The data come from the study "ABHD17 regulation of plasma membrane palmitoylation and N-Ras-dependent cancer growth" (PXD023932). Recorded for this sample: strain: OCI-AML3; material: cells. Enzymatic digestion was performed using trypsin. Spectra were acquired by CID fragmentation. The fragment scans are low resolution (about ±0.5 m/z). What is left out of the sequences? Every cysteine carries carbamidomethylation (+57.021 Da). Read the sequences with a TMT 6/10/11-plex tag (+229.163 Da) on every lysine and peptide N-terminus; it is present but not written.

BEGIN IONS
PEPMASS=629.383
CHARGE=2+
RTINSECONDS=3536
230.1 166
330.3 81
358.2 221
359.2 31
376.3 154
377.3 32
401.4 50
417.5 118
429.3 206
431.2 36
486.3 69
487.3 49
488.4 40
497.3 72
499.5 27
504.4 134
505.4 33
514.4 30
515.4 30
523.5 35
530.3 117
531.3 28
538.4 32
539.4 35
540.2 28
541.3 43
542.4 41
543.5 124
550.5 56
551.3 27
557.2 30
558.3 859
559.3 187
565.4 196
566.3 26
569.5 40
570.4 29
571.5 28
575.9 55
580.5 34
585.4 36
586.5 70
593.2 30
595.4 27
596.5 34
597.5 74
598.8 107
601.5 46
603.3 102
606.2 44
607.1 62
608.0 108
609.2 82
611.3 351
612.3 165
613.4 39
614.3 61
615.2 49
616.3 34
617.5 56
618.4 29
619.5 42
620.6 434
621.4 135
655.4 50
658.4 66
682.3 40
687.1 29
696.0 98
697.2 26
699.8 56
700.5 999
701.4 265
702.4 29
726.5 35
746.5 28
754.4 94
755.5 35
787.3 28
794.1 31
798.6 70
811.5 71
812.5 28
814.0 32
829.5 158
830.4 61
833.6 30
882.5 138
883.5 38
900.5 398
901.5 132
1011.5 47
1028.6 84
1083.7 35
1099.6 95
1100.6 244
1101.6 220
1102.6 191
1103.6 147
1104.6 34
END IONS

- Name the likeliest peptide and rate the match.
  {"QAEPVQK": "99%"}

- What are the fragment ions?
  330.3 (a1), 358.2 (b1), 376.3 (y1), 377.3 (y1 iso1), 429.3 (b2), 486.3 (y2-H2O), 504.4 (y2), 505.4 (y2 iso1), 530.3 (a3), 541.3 (b3-NH3), 558.3 (b3), 559.3 (b3 iso1), 585.4 (y3-H2O), 603.3 (y3), 620.6 (precursor-H2O^2), 655.4 (b4), 700.5 (y4), 701.4 (y4 iso1), 754.4 (b5), 755.5 (b5 iso1), 811.5 (y5-H2O), 829.5 (y5), 830.4 (y5 iso1), 882.5 (b6), 900.5 (y6), 901.5 (y6 iso1)

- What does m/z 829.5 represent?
  The peak at m/z 829.5 is y5: the last 5 residues (EPVQK), charge 1+.

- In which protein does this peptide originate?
  Alanine--tRNA ligase, mitochondrial (AARS2, Q5JTZ9), residues 483 to 489.

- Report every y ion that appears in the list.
  y1, y2, y3, y4, y5 and y6.